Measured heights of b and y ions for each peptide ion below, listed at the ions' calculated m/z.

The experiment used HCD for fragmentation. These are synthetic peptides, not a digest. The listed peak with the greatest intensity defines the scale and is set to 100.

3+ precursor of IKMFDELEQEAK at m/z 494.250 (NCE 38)
604.294 / 100 <y5>
218.150 / 79 <y2>
147.113 / 66 <y1>
475.251 / 45 <y4>
764.365 / 26 <b6>
717.378 / 25 <y6>
347.193 / 23 <y3>
373.227 / 19 <b3>
242.186 / 18 <b2>
635.322 / 8 <b5>
439.228 / 6 <b7++>

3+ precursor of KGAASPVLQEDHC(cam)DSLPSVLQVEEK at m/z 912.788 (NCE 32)
1028.562 / 100 <y9>
854.902 / 40 <b16++>
798.360 / 37 <b15++>
1161.568 / 32 <y20++>
415.230 / 29 <b5>
745.409 / 29 <y6>
504.266 / 27 <y4>
754.844 / 26 <b14++>
1096.563 / 23 <b11>
110.071 / 21 <immonium H>
632.325 / 20 <y5>
405.198 / 19 <y3>
276.155 / 19 <y2>
996.478 / 19 <b19++>
328.198 / 16 <b4>
617.315 / 15 <b12++>
1304.632 / 14 <y24++>
611.351 / 13 <b7>
147.113 / 12 <y1>
1503.736 / 12 <y13>
1053.020 / 11 <b20++>
1343.705 / 11 <y12>
697.330 / 11 <b13++>
257.161 / 10 <b3>
946.944 / 10 <b18++>
1228.678 / 10 <y11>
724.435 / 9 <b8>
1117.050 / 9 <b21++>
1141.646 / 9 <y10>
1205.084 / 9 <y21++>
844.477 / 8 <y7>
931.509 / 8 <y8>
820.901 / 8 <y14++>
1240.602 / 7 <y22++>
1063.507 / 7 <y18++>
903.428 / 6 <b17++>
878.415 / 6 <y15++>
852.494 / 6 <b9>
1233.622 / 6 <b12>
1708.796 / 6 <b16>
981.536 / 6 <b10>
186.124 / 4 <b2>
514.785 / 4 <y9++>
1276.121 / 4 <y23++>
1166.584 / 2 <b22++>
1113.041 / 2 <y19++>

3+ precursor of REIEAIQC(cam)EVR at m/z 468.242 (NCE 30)
599.315 / 100 <b5>
563.261 / 51 <y4>
691.319 / 51 <y5>
528.278 / 35 <b4>
712.399 / 24 <b6>
274.187 / 16 <y2>
175.119 / 11 <y1>
403.230 / 9 <y3>
399.235 / 7 <b3>
804.403 / 4 <y6>
840.457 / 3 <b7>
346.163 / 2 <y5++>
282.134 / 2 <y4++>
264.642 / 2 <b4++>
286.151 / 1 <b2>
875.440 / 1 <y7>
300.161 / 1 <b5++>
402.705 / 1 <y6++>

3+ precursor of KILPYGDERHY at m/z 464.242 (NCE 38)
776.332 / 100 <y6>
604.284 / 97 <y4>
939.396 / 85 <y7>
518.728 / 68 <y8++>
1036.448 / 36 <y8>
319.140 / 33 <y2>
182.081 / 33 <y1>
355.270 / 28 <b3>
302.646 / 25 <y4++>
470.201 / 23 <y7++>
475.241 / 22 <y3>
719.311 / 19 <y5>
388.670 / 12 <y6++>
452.323 / 11 <b4>
242.186 / 8 <b2>
575.270 / 4 <y9++>
238.124 / 4 <y3++>
360.159 / 3 <y5++>
1149.532 / 1 <y9>
916.477 / 1 <b8>

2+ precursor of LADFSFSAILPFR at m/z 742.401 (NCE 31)
419.240 / 100 <y3>
803.477 / 86 <y7>
185.128 / 68 <b2>
300.155 / 67 <b3>
532.324 / 66 <y4>
950.546 / 62 <y8>
1037.578 / 62 <y9>
175.119 / 51 <y1>
716.445 / 40 <y6>
1299.673 / 32 <y11>
645.408 / 29 <y5>
1370.710 / 20 <y12>
1184.646 / 17 <y10>

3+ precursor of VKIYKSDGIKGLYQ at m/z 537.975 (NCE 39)
147.076 / 100 <y1>
310.140 / 28 <y2>
228.171 / 26 <b2>
608.340 / 17 <y5>
980.505 / 17 <y9>
778.446 / 16 <y7>
341.255 / 14 <b3>
554.803 / 8 <y10++>
1108.600 / 7 <y10>
893.473 / 6 <y8>
636.335 / 4 <y11++>
595.351 / 3 <b11++>
360.226 / 3 <b6++>
1271.663 / 2 <y11>
417.740 / 2 <b7++>

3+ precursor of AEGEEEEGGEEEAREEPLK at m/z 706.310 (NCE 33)
201.087 / 100 <b2>
672.326 / 99 <y12++>
958.921 / 96 <y17++>
736.847 / 69 <y13++>
357.250 / 68 <y3>
801.368 / 62 <y14++>
865.889 / 61 <y15++>
258.108 / 40 <b3>
147.113 / 37 <y1>
643.815 / 20 <y11++>
1343.644 / 19 <y12>
930.411 / 12 <y16++>
387.151 / 12 <b4>
842.473 / 11 <y7>
1472.686 / 10 <y13>
1100.558 / 10 <y9>
971.516 / 10 <y8>
550.783 / 9 <y9++>
486.292 / 8 <y4>
260.197 / 7 <y2>
615.304 / 7 <y10++>
771.436 / 6 <y6>
421.740 / 6 <y7++>
1286.622 / 6 <y11>
1023.443 / 4 <y18++>
1229.601 / 3 <y10>
516.194 / 3 <b5>
1601.729 / 2 <y14>

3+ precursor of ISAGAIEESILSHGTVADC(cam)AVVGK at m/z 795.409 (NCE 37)
204.134 / 100 <y2>
303.203 / 100 <y3>
201.123 / 59 <b2>
400.219 / 31 <b5>
147.113 / 29 <y1>
1076.541 / 27 <y11>
402.271 / 24 <y4>
633.339 / 23 <y6>
1213.599 / 19 <y12>
819.403 / 19 <y8>
1300.631 / 18 <y13>
607.303 / 13 <y12++>
936.462 / 13 <y18++>
329.182 / 12 <b4>
1413.715 / 11 <y14>
918.471 / 10 <y9>
748.366 / 10 <y7>
473.308 / 9 <y5>
1019.519 / 7 <y10>
707.361 / 7 <y14++>
871.941 / 7 <y17++>
650.819 / 6 <y13++>
272.160 / 4 <b3>
993.004 / 4 <y19++>
771.388 / 4 <b8>
763.903 / 4 <y15++>
858.420 / 3 <b9>
1057.033 / 3 <y21++>
1365.701 / 2 <b14>
513.303 / 2 <b6>
1092.552 / 2 <y22++>
1613.832 / 2 <y16>
1526.800 / 2 <y15>
1136.068 / 2 <y23++>
1119.557 / 2 <b23++>

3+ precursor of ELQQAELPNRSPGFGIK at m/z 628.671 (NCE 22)
757.410 / 100 <y14++>
693.380 / 95 <y13++>
657.862 / 75 <y12++>
536.799 / 51 <y10++>
821.439 / 46 <y15++>
593.341 / 42 <y11++>
243.134 / 9 <b2>
371.193 / 6 <b3>
570.288 / 3 <b5>
499.251 / 3 <b4>
812.415 / 2 <b7>
618.361 / 2 <y6>
699.331 / 1 <b6>
488.272 / 1 <y9++>
705.393 / 1 <y7>
147.113 / 1 <y1>
431.251 / 1 <y8++>

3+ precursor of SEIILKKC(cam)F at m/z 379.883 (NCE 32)
454.212 / 100 <y3>
695.391 / 96 <y5>
582.307 / 96 <y4>
326.117 / 73 <y2>
217.082 / 56 <b2>
404.741 / 37 <y6++>
166.086 / 31 <y1>
808.475 / 28 <y6>
348.199 / 25 <y5++>
461.283 / 15 <y7++>
330.166 / 11 <b3>
443.250 / 8 <b4>

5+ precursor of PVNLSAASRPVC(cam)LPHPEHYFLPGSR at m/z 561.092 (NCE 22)
416.225 / 100 <y4>
208.616 / 36 <y4++>
655.004 / 25 <b18+++>
793.399 / 25 <y21+++>
758.381 / 22 <b20+++>
709.358 / 19 <b19+++>
529.309 / 19 <y5>
197.128 / 18 <b2>
676.378 / 10 <y6>
764.388 / 8 <y20+++>
796.076 / 7 <b21+++>
265.158 / 5 <y5++>
420.224 / 5 <y7++>
319.172 / 5 <y3>
601.801 / 5 <y10++>
311.171 / 5 <b3>
740.709 / 4 <y19+++>
831.094 / 4 <y22+++>
718.857 / 3 <y12++>
533.952 / 2 <b15+++>
511.287 / 2 <b5>
626.827 / 2 <b12++>
982.002 / 2 <b18++>
424.255 / 2 <b4>
488.754 / 2 <y8++>
479.574 / 1 <y12+++>
635.986 / 1 <y16+++>
582.325 / 1 <b6>
448.751 / 1 <b9++>
566.303 / 1 <b16+++>
175.119 / 1 <y1>

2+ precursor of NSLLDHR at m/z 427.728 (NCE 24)
312.178 / 100 <y2>
540.289 / 99 <y4>
653.373 / 60 <y5>
427.205 / 50 <y3>
202.082 / 48 <b2>
370.706 / 42 <y6++>
315.166 / 39 <b3>
327.190 / 28 <y5++>
740.405 / 12 <y6>
175.119 / 11 <y1>
270.648 / 6 <y4++>
543.277 / 2 <b5>
680.336 / 1 <b6>

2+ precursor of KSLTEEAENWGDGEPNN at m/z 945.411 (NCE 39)
344.156 / 100 <y3>
247.104 / 42 <y2>
133.061 / 8 <y1>
888.431 / 6 <b8>
688.351 / 6 <b6>
559.309 / 6 <b5>
759.388 / 5 <b7>
1002.474 / 5 <b9>
329.218 / 3 <b3>
430.266 / 3 <b4>
216.134 / 2 <b2>

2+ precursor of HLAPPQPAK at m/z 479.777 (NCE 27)
708.404 / 100 <y7>
251.150 / 80 <b2>
637.367 / 61 <y6>
315.203 / 40 <y3>
644.352 / 33 <b6>
821.488 / 26 <y8>
322.187 / 21 <b3>
322.679 / 8 <b6++>
147.113 / 8 <y1>
812.441 / 6 <b8>
540.314 / 5 <y5>
371.206 / 4 <b7++>
319.187 / 2 <y6++>
419.240 / 2 <b4>
218.150 / 2 <y2>
258.650 / 1 <b5++>
516.293 / 1 <b5>
406.724 / 1 <b8++>
443.261 / 1 <y4>
741.404 / 1 <b7>
411.248 / 1 <y8++>